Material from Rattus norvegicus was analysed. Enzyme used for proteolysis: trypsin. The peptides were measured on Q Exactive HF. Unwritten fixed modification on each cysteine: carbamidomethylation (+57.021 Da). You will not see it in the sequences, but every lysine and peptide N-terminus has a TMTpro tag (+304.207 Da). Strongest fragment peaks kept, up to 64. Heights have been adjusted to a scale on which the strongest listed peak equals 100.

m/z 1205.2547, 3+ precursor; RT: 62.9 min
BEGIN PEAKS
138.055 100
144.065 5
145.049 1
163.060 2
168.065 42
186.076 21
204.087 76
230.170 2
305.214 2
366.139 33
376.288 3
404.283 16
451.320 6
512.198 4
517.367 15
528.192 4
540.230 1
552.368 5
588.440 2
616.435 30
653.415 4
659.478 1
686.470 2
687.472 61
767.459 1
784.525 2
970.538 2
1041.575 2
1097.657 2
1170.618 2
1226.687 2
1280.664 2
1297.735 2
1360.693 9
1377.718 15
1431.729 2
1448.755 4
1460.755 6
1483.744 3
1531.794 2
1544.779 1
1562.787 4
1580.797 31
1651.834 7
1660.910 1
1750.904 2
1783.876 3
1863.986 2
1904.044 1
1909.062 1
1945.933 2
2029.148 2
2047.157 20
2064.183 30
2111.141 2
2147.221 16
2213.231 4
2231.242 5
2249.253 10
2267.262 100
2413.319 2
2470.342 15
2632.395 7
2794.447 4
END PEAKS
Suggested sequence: VLVAPPSEEANTTK, glycosylated (about 1550 Da of glycan, composition uncertain)
Estimated probability: 0.90
Peak labels:
138.06: HexNAc fragment oxonium
144.07: HexNAc fragment oxonium
168.07: HexNAc-2H2O oxonium
186.08: HexNAc-H2O oxonium
204.09: HexNAc oxonium
305.21: tag ion
366.14: HexHexNAc oxonium
376.29: a(1)
404.28: b(1)
451.32: y(1)
512.20: HexHexNAcFuc oxonium
517.37: b(2)
528.19: Hex2HexNAc oxonium
540.23: internal-PPSEE
552.37: y(2)
588.44: a(3)
616.44: b(3)
653.42: y(3)
659.48: a(4)
687.47: b(4)
767.46: y(4)
784.53: b(5)
1097.66: b(8)
1226.69: b(9)
1280.66: y(9)
1297.74: b(10)
1360.69: y(10)-NH3
1377.72: y(10)
1431.73: y(11)-NH3
1448.76: y(11)
1660.91: y(13)
2064.18: Y0
2267.26: Y1
2413.32: Y1+Fuc
2470.34: Y2
2632.40: Y3
2794.45: Y4